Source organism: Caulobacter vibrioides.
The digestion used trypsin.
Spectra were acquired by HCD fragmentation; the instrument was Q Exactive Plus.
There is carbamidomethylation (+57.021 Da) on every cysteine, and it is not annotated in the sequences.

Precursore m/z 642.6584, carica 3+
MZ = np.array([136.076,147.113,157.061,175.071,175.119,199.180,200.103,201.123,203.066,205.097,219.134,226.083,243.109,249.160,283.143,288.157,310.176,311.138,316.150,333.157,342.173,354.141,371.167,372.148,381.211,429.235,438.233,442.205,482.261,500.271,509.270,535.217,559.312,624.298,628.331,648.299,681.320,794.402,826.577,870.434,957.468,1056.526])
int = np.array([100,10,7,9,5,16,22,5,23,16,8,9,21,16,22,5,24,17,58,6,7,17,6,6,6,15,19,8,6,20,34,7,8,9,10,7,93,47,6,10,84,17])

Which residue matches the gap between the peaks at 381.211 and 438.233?
Gap of 57.022 observed, consistent with residue mass 57.021 for glycine (G).

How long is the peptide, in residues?
Residues: 18.

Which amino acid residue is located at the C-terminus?
It is lysine (K).

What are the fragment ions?
y1 (147.113), y2 (310.176), y3 (381.211), y4 (438.233), y5 (509.270), y6 (624.298), y7 (681.320), y8 (794.402), y9 (957.468), y10 (1056.526), b2 (203.066), b3 (316.150), b4 (429.235), b5 (500.271), b6 (628.331), b8 (870.434), b5-H2O (482.261), a2 (175.071), a3 (288.157), internal AQ (200.103), internal QN (243.109), internal QNQ (371.167), internal AQNQ (442.205), imm Y (136.076)

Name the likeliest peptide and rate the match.
* SDLLAQNQVYLGDAGAYK [high]